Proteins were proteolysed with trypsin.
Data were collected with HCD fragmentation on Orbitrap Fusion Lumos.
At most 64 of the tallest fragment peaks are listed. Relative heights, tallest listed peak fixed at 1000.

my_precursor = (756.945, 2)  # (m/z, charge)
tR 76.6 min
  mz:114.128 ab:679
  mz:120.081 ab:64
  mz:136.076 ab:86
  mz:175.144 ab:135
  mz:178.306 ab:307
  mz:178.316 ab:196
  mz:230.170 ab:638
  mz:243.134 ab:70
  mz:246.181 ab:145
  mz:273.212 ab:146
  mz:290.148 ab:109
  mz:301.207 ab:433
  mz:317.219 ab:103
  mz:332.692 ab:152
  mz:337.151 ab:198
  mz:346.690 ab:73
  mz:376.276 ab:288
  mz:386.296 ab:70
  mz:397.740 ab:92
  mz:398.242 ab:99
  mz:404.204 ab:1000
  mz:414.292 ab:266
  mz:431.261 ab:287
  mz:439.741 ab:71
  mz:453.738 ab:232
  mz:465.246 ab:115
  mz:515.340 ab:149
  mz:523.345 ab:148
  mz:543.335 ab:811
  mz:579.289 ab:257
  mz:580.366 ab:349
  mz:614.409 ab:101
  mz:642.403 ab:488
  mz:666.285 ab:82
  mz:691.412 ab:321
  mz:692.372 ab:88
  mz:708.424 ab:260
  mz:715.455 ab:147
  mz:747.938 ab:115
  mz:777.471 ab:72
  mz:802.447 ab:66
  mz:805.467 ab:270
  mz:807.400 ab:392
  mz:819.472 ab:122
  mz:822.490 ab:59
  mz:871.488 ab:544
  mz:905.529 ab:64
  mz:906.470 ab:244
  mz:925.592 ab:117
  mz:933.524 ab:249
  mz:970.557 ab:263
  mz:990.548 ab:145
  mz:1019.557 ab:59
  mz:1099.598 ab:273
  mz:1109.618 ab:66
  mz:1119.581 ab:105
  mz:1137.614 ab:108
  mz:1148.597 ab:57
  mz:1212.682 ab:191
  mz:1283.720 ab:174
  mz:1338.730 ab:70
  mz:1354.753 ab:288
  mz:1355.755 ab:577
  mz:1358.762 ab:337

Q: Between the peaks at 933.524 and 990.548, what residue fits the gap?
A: The two peaks differ by 57.024; this matches glycine (G), residue mass 57.021.

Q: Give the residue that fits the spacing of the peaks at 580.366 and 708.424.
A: Spacing 128.058 -> glutamine (Q), residue mass 128.059.

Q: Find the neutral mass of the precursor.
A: 1511.875 Da, calculated as (m/z − 1.00728) × 2.

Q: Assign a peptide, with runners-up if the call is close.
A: [TMT6plex]-ALEVYQGFK[TMT6plex] (firm, 99%)

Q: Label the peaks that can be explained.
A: y1 (376.276) | y2 (523.345) | y3 (580.366) | y4 (708.424) | y5 (871.488) | y6 (970.557) | y7 (1099.598) | y8 (1212.682) | b1 (301.207) | b2 (414.292) | b3 (543.335) | b4 (642.403) | b5 (805.467) | b6 (933.524) | b7 (990.548) | b8 (1137.614) | a1 (273.212) | a2 (386.296) | a3 (515.340) | a4 (614.409) | a5 (777.471) | a6 (905.529) | a8 (1109.618) | precursor-H2O^2 (747.938) | internal LE (243.134) | immonium F (120.081) | immonium Y (136.076) | whole tag (230.170)

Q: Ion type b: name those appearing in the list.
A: b1, b2, b3, b4, b5, b6, b7 and b8.

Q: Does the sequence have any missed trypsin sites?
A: There are none.

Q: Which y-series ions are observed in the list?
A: y1, y2, y3, y4, y5, y6, y7 and y8.

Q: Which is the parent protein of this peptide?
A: Indole glucosinolate O-methyltransferase 2 (IGMT2, Q9LPU7), residues 200 to 208 (not unique: other genes encoding it, 7).